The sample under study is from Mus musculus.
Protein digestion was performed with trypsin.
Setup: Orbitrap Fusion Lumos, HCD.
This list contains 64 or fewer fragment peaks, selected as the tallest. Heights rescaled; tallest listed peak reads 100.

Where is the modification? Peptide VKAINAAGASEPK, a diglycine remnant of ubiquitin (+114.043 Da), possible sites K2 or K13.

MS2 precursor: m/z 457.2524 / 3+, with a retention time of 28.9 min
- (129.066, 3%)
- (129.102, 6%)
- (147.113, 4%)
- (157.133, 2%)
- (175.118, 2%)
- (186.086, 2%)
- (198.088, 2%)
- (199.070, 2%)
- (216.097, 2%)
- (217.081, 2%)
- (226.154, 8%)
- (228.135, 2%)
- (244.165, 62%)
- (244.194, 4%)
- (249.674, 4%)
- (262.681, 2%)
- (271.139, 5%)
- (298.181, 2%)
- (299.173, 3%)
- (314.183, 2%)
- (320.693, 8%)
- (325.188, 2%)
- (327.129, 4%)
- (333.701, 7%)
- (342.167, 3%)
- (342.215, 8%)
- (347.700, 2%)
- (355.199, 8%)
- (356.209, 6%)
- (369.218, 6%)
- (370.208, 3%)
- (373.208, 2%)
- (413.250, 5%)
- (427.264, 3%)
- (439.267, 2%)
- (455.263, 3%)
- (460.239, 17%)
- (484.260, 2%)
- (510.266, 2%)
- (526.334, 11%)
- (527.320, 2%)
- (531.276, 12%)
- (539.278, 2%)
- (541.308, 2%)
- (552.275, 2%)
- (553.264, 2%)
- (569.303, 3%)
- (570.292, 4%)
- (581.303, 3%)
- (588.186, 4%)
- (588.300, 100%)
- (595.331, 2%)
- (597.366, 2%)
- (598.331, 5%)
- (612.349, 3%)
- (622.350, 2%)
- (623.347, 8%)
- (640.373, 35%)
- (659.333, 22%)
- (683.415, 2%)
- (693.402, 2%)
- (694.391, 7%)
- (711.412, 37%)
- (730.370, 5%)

The assignment to K2 agrees with y2 at 244.165, y6 at 588.300 and b6 at 711.412, while the assignment to K13 does not. Assigned site K2: VK(gg)AINAAGASEPK.

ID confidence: high, 99%
Labelled peaks:
| m/z | ion |
|---|---|
| 129.066 | internal AG |
| 129.102 | y1-H2O |
| 147.113 | y1 |
| 186.086 | internal NA |
| 198.088 | internal GAS-H2O |
| 199.070 | internal SE-H2O |
| 216.097 | internal GAS |
| 217.081 | internal SE |
| 226.154 | y2-H2O |
| 228.135 | internal IN |
| 244.165 | y2 |
| 271.139 | internal AAGA |
| 299.173 | internal AIN |
| 314.183 | internal K(gg)A |
| 320.693 | b5 2+ |
| 325.188 | b2-NH3 |
| 342.215 | b2 |
| 347.700 | b6-NH3 2+ |
| 355.199 | y3-H2O |
| 356.209 | b6 2+ |
| 370.208 | internal AINA |
| 373.208 | y3 |
| 413.250 | b3 |
| 427.264 | internal K(gg)AI |
| 460.239 | y4 |
| 526.334 | b4 |
| 531.276 | y5 |
| 541.308 | internal K(gg)AIN |
| 570.292 | y6-H2O |
| 588.300 | y6 |
| 623.347 | b5-NH3 |
| 640.373 | b5 |
| 659.333 | y7 |
| 683.415 | a6 |
| 693.402 | b6-H2O |
| 694.391 | b6-NH3 |
| 711.412 | b6 |
| 730.370 | y8 |